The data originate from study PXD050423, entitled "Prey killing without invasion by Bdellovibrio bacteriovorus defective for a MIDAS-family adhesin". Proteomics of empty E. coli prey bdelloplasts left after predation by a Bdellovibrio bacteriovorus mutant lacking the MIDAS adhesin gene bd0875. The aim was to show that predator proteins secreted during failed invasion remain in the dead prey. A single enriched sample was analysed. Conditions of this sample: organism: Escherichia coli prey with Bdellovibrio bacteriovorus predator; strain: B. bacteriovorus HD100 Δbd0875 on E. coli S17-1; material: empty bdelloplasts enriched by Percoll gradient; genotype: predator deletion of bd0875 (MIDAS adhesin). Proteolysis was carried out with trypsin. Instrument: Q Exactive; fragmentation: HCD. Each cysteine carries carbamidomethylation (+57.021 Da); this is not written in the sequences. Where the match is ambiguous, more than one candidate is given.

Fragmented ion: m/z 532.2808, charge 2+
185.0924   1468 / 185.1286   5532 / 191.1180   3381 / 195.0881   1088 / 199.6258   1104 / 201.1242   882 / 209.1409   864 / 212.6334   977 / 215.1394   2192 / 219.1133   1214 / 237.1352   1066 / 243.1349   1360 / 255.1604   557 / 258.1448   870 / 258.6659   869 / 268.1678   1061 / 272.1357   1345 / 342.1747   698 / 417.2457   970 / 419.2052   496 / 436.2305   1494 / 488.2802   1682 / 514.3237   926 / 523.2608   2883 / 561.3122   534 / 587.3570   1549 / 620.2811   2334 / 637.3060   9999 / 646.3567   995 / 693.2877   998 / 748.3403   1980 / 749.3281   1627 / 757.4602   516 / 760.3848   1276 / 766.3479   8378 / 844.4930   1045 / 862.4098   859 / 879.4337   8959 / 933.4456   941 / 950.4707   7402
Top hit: IALENSFNR (0.99)
PTMs: none; Formula: C46H74N14O15; Monoisotopic mass: 1062.5458 Da; Intensity explained: 68%; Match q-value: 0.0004; Observed mass: 1062.547 Da; Peptide ends: one end was not made by the enzyme
Fragment matches:
185.0924   1468 (none) / 185.1286   5532 (b2) / 191.1180   3381 (none) / 195.0881   1088 (none) / 199.6258   1104 (none) / 201.1242   882 (none) / 209.1409   864 (none) / 212.6334   977 (none) / 215.1394   2192 (internal-LE-CO) / 219.1133   1214 (none) / 237.1352   1066 (none) / 243.1349   1360 (internal-LE) / 255.1604   557 (none) / 258.1448   870 (none) / 258.6659   869 (none) / 268.1678   1061 (none) / 272.1357   1345 (y2-NH3) / 342.1747   698 (none) / 417.2457   970 (none) / 419.2052   496 (y3-NH3) / 436.2305   1494 (y3) / 488.2802   1682 (none) / 514.3237   926 (none) / 523.2608   2883 (y4) / 561.3122   534 (none) / 587.3570   1549 (none) / 620.2811   2334 (y5-NH3) / 637.3060   9999 (y5) / 646.3567   995 (none) / 693.2877   998 (none) / 748.3403   1980 (y6-H2O) / 749.3281   1627 (y6-NH3) / 757.4602   516 (none) / 760.3848   1276 (none) / 766.3479   8378 (y6) / 844.4930   1045 (none) / 862.4098   859 (y7-NH3) / 879.4337   8959 (y7) / 933.4456   941 (y8-NH3) / 950.4707   7402 (y8)